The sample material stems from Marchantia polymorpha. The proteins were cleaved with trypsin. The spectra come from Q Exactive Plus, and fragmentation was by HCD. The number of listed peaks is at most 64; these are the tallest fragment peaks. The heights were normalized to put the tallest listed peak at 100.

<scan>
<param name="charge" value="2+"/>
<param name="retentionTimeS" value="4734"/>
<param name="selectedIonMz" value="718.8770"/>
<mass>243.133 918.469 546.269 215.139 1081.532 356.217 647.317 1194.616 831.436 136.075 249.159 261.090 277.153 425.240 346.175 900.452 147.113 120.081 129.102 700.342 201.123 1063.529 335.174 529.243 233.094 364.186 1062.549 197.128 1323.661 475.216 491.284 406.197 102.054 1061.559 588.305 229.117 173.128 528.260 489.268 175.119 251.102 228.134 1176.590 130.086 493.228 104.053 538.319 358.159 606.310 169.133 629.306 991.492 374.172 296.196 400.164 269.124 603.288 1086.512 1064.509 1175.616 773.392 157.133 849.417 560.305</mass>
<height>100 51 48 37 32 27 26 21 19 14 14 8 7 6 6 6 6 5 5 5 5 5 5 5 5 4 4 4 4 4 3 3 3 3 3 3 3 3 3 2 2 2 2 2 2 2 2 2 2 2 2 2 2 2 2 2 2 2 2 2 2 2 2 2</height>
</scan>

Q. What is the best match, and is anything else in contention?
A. IELYSLATPNGMK
Confidence in the match: confident
Alternatives: -

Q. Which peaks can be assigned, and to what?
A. b2 at 243.133 | y9 at 918.469 | y5 at 546.269 | a2 at 215.139 | y10 at 1081.532 | b3 at 356.217 | y6 at 647.317 | y11 at 1194.616 | y8 at 831.436 | imm. Y at 136.075 | int(LY-CO) at 249.159 | int(LY) at 277.153 | int(LYS-H2O) at 346.175 | y9-H2O at 900.452 | y1 at 147.113 | y1-H2O at 129.102 | y7-H2O at 700.342 | int(SL) at 201.123 | y10-H2O at 1063.529 | y3 at 335.174 | y5-NH3 at 529.243 | int(LYS) at 364.186 | y12 at 1323.661 | int(ELY) at 406.197 | imm. E at 102.054 | b5-H2O at 588.305 | int(SL-CO) at 173.128 | int(YS) at 251.102 | y1-NH3 at 130.086 | int(ELYS) at 493.228 | imm. M at 104.053 | b5 at 606.310 | y6-H2O at 629.306 | int(PNGM) at 400.164 | int(PNG) at 269.124 | y10-NH3 at 1064.509

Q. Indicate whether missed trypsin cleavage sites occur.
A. No missed cleavages.

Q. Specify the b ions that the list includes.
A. b2, b3 and b5.

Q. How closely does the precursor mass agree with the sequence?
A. Expected m/z 718.8763; deviation +0.9 ppm.